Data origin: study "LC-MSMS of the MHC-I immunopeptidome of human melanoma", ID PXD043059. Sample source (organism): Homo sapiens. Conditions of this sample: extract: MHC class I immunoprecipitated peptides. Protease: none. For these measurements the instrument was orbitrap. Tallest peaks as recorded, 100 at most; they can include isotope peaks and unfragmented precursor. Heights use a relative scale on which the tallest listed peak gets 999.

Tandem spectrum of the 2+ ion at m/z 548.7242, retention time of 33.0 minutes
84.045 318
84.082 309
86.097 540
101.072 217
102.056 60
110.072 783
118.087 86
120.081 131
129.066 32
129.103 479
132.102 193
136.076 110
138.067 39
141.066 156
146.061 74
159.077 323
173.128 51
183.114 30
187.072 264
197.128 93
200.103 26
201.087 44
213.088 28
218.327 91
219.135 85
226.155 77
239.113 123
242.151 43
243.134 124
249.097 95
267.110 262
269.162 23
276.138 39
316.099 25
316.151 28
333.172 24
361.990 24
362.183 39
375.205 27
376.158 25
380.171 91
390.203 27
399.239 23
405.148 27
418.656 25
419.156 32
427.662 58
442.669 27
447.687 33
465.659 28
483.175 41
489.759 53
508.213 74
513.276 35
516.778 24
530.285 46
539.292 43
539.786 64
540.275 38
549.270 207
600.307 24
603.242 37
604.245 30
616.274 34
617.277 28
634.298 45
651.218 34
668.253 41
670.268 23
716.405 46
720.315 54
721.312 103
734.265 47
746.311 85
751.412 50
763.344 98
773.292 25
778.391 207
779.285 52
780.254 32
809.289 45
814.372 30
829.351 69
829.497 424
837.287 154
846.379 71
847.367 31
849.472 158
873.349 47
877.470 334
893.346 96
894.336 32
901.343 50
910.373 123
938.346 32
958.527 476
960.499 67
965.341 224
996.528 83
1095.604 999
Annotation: 132.10: y1 +I | 634.30: y5 | 763.34: y6 +E | 910.37: y7 +M[Oxidation] | 187.07: b2 +GE | 837.29: b7 | 965.34: b8 +Q | 483.18: b8++ | 242.15: y2-H2O | 243.13: y2-NH3 | 746.31: y6-NH3 | 846.38: y7-CH4SO | 893.35: y7-NH3 | 316.10: b3-H2O | 773.29: b7-CH4SO | 901.34: b8-CH4SO | 159.08: a2 | 809.29: a7 | 84.05: Imm-E-H2O | 86.10: Imm-L/I | 101.07: Imm-Q | 102.06: Imm-E
Possible identities: {"GEM[Oxidation]ERDCQI": "99%"}
Mods: oxidation on M3; Formula: C41H69N13O18S2; Calculated mass: 1095.4325 Da; Error: +1.2 ppm; Intensity explained: 28%; Bond coverage: 5 of 8; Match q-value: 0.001; Stretches of unproven order: G1-E2, R5-C7